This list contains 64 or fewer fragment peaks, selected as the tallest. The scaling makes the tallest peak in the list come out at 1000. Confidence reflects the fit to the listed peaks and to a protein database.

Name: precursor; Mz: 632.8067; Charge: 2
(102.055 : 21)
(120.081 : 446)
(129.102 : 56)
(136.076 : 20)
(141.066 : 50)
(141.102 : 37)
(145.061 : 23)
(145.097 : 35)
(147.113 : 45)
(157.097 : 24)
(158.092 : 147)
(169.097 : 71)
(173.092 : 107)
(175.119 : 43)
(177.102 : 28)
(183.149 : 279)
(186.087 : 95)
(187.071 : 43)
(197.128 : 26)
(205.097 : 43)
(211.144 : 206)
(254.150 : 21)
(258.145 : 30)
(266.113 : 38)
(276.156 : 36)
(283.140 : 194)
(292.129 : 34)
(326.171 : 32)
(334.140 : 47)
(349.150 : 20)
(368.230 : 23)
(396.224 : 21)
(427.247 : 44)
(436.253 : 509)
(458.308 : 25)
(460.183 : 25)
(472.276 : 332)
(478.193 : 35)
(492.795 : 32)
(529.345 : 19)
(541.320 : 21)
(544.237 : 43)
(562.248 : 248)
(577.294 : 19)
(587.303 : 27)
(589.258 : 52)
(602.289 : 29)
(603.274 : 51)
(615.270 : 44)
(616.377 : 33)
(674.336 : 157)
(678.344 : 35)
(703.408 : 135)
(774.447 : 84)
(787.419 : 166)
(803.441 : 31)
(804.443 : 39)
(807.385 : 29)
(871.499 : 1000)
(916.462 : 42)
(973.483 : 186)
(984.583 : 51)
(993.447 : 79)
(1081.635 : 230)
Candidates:
1. SGFGEISDPVEK (confidence 99%)
Calculated monoisotopic mass: 1263.5983 Da; Mass error: +0.4 ppm; Protein: SpaA-like prealbumin fold domain-containing protein (NVIE_030270, A0A060HLB2); Position in protein: 331-342; Observed mass: 1263.599 Da
Peak annotations: y1 at 147.11, y2 at 276.16, y4 at 472.28, y5 at 587.30, y6 at 674.34, y7 at 787.42, y8 at 916.46, y9 at 973.48, b2 at 145.06, b3 at 292.13, b4 at 349.15, b5 at 478.19, y1-H2O at 129.10, y2-H2O at 258.15, b5-H2O at 460.18, int(PVE) at 326.17, int(FGE) at 334.14, imm(E) at 102.06, imm(F) at 120.08

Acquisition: The sample analysed here came from Nitrososphaera viennensis EN76. The sample: strain: EN76; material: membrane fraction; medium: freshwater medium with ammonium chloride and pyruvate; setting: continuous bioreactor culture; extract: n-dodecyl-beta-D-maltoside solubilised membrane proteins, gel bands. Cleaved with trypsin. The instrument used was Q Exactive HF. Where isotope peaks gave a fragment's charge, it was converted to its singly charged m/z.